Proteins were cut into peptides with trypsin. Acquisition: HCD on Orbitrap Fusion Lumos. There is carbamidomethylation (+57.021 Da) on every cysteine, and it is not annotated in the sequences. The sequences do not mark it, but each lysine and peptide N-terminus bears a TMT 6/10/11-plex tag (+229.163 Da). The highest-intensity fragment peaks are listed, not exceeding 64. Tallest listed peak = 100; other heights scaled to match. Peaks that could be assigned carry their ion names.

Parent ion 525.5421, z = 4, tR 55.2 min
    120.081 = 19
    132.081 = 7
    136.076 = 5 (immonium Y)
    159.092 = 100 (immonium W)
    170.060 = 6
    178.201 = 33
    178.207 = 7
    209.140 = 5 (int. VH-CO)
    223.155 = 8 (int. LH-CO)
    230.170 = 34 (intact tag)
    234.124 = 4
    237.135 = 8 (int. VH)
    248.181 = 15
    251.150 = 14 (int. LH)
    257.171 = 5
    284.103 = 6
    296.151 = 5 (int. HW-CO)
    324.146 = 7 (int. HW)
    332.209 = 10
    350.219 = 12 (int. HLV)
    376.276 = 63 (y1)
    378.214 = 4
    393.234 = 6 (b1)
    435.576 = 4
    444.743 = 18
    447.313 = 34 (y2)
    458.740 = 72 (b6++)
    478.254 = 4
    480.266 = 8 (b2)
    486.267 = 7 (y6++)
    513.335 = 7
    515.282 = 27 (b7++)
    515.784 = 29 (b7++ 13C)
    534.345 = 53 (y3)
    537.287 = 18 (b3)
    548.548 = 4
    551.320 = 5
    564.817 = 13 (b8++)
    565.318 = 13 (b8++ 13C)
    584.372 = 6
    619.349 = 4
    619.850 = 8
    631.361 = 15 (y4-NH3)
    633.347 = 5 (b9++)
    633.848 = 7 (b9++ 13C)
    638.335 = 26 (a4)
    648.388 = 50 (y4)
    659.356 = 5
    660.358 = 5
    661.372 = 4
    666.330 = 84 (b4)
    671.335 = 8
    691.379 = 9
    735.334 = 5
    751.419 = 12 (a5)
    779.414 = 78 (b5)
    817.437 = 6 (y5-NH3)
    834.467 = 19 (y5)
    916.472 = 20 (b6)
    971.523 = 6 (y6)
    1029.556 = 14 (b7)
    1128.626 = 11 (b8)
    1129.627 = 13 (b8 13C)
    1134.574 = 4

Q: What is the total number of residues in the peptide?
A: The peptide has 14 residues.

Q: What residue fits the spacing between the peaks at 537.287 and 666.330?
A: The peaks are 129.043 apart, matching glutamate (E) with residue mass 129.043.

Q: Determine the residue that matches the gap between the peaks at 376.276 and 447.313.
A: Taking the difference yields 71.037, in agreement with alanine (A), residue mass 71.037.

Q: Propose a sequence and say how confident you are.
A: YSGELHLVHWNSAK
P(correct): 0.99

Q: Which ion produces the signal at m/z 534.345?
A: The peak at m/z 534.345 belongs to y3, i.e. the last 3 residues (SAK), charge 1+.